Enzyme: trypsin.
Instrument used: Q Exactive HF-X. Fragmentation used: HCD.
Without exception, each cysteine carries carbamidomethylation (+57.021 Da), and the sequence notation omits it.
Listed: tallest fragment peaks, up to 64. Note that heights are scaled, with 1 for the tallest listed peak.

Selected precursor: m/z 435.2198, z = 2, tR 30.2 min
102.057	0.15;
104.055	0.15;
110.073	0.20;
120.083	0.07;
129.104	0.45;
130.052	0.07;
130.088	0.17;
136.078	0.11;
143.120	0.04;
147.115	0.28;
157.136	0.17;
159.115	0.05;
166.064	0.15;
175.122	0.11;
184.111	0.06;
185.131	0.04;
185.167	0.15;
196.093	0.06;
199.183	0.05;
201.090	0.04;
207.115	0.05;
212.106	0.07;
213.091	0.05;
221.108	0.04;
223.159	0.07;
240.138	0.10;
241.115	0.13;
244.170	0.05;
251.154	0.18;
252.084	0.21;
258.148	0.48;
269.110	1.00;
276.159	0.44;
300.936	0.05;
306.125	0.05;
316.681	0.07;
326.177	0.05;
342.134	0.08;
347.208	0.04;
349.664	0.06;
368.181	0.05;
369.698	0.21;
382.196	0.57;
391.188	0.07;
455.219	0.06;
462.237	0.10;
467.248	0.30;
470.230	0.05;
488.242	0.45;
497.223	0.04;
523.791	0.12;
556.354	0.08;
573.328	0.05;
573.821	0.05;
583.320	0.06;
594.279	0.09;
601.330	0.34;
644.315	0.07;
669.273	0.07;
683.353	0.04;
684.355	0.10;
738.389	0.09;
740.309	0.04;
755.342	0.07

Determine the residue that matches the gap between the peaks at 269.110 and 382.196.
A gap of 113.086 fits leucine or isoleucine (L/I), residue mass 113.084.

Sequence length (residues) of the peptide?
Its length is 7 residues.

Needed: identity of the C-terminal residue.
K, lysine.

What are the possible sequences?
MHLPDEK, secure

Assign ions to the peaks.
m/z 147.115: y1+
m/z 276.159: y2+
m/z 391.188: y3+
m/z 488.242: y4+
m/z 601.330: y5+
m/z 738.389: y6+
m/z 369.698: y6++
m/z 269.110: b2+
m/z 382.196: b3+
m/z 594.279: b5+
m/z 129.104: y1-H2O+
m/z 130.088: y1-NH3+
m/z 258.148: y2-H2O+
m/z 470.230: y4-H2O+
m/z 583.320: y5-H2O+
m/z 241.115: a2+
m/z 213.091: PD internal
m/z 223.159: HL-CO internal
m/z 251.154: HL internal
m/z 326.177: LPD internal
m/z 342.134: PDE internal
m/z 455.219: LPDE internal
m/z 102.057: imm E
m/z 104.055: imm M
m/z 110.073: imm H